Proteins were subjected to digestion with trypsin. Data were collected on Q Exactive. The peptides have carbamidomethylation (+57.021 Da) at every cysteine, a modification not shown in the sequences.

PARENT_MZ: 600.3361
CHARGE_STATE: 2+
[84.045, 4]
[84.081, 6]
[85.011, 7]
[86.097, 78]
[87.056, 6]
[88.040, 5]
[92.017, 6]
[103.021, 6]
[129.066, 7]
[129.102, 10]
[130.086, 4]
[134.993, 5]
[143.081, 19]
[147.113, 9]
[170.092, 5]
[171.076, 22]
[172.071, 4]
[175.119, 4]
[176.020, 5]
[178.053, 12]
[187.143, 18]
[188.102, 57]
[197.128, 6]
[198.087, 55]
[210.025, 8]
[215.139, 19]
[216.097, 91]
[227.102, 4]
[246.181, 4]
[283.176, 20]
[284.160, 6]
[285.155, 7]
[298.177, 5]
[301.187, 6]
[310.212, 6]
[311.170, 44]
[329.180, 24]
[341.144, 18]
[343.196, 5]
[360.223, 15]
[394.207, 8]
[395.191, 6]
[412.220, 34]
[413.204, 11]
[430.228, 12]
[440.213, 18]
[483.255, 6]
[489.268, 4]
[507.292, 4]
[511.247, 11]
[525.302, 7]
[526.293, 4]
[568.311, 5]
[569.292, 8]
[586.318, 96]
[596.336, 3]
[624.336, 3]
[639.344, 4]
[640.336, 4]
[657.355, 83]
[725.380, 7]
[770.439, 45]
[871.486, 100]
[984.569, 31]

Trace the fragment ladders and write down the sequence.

The 2+ precursor at m/z 600.3361 corresponds to a neutral mass of 1198.658 Da.

The y series goes from the C-terminus, and its starting value is water plus a proton (19.018):
y1 147.113: +128.095 = K
y2 246.181: +99.068 = V
y3 360.223: +114.042 = N
y4 489.268: +129.045 = E
y5 586.318: +97.050 = P
y6 657.355: +71.037 = A
y7 770.439: +113.084 = L/I
y8 871.486: +101.047 = T
y9 984.569: +113.083 = L/I
Beyond the last y ion, up to the whole peptide (MH+): 215.10 = possibly N + T, or Q + S (order not shown)

With a proton (1.007) as the starting point, the b ladder from the N-terminus reads:
b2 216.097: +215.090 = possibly N + T, or Q + S (order not shown)
b3 329.180: +113.083 = L/I
b4 430.228: +101.048 = T

Sequence with mass gaps: [gap 215.090]LTLAPENVK. Leu and Ile weigh the same, so both are written L.

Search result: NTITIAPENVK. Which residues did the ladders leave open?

Gap 215.090 -> NT (215.091)
The whole peptide comes to 1198.656 Da, against 1198.658 measured.

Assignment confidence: 99%
Peak identities: 84.045 [Imm-E-18], 84.081 [Imm-K-17], 86.097 [Imm-L/I], 87.056 [a1], 129.102 [y1-18], 130.086 [y1-17], 147.113 [y1], 187.143 [internal-TI-28], 188.102 [a2], 197.128 [internal-TI-18], 198.087 [b2-18], 215.139 [internal-TI], 216.097 [b2], 227.102 [internal-PE], 246.181 [y2], 301.187 [a3], 311.170 [b3-18], 329.180 [b3], 341.144 [internal-PEN], 343.196 [y3-17], 360.223 [y3], 412.220 [b4-18], 413.204 [b4-17], 430.228 [b4], 440.213 [internal-PENV], 489.268 [y4], 525.302 [b5-18], 568.311 [y5-18], 569.292 [y5-17], 586.318 [y5], 596.336 [b6-18], 639.344 [y6-18], 657.355 [y6], 770.439 [y7], 871.486 [y8], 984.569 [y9]